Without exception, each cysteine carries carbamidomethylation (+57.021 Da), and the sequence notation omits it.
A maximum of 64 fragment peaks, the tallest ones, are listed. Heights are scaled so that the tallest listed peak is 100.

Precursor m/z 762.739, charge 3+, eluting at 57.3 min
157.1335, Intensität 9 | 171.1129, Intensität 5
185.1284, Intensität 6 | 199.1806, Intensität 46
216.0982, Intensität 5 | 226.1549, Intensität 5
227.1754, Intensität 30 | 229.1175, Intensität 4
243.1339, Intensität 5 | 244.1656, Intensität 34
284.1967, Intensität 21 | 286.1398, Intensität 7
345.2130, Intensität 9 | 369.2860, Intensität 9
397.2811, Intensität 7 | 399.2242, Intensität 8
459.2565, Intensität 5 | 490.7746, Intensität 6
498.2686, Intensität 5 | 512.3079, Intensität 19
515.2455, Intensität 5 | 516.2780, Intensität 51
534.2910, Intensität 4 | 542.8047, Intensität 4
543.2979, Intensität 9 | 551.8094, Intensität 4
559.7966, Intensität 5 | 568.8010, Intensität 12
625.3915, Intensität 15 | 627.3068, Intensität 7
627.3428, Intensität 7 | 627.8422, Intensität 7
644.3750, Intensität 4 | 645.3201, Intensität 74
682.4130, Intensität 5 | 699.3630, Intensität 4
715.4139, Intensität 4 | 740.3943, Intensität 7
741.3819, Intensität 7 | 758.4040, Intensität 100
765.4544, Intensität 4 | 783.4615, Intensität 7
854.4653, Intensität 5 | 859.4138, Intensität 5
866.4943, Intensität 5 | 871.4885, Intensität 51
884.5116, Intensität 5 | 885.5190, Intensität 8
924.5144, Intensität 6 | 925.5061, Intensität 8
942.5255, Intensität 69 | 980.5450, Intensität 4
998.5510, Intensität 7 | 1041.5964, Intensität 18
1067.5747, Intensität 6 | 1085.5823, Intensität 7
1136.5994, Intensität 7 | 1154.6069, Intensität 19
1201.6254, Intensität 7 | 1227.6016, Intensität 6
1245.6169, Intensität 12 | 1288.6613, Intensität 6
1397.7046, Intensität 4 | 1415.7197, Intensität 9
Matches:
  IIGIDLGTTNSCVAILEGNTPK: near certain
Chemical formula: C98H168N26O34S | Explained intensity: 87% | Source protein: Chaperone protein DnaK (dnaK, Q0K757)
Annotated peaks: internal AI-CO 157.13 | internal IG 171.11 | internal AI 185.13 | a2 199.18 | internal TN 216.10 | y2-H2O 226.15 | b2 227.18 | internal ID 229.12 | internal LE 243.13 | y2 244.17 | b3 284.20 | internal GID 286.14 | y3 345.21 | a4 369.29 | b4 397.28 | internal IGID 399.22 | y4 459.26 | y5-H2O 498.27 | b5 512.31 | y5 516.28 | b6 625.39 | y6-H2O 627.31 | y6 645.32 | b7 682.41 | y7-H2O 740.39 | y7-NH3 741.38 | y7 758.40 | b8-H2O 765.45 | b8 783.46 | y8-NH3 854.47 | b9-H2O 866.49 | y8 871.49 | b9 884.51 | y9-H2O 924.51 | y9-NH3 925.51 | y9 942.53 | b10-H2O 980.55 | b10 998.55 | y10 1041.60 | b11-H2O 1067.57 | b11 1085.58 | y11 1201.63 | b12-H2O 1227.60 | b12 1245.62 | y12 1288.66 | b14-H2O 1397.70 | b14 1415.72

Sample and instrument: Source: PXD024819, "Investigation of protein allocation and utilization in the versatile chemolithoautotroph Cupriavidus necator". Species of origin: Cupriavidus necator H16. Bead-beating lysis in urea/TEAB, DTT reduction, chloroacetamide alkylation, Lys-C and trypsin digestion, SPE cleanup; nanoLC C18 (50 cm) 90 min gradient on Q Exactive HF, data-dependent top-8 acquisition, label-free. Experimental condition: strain: H16 (DSM 428); genome: GCA_000009285.2; material: whole cells; setting: chemostat steady state; medium: minimal medium, ammonium limitation (fructose carbon source); dilution rate: 0.20 per hour. Proteins were cut into peptides with trypsin. The measurements used Q Exactive HF as the mass spectrometer and HCD for fragmentation.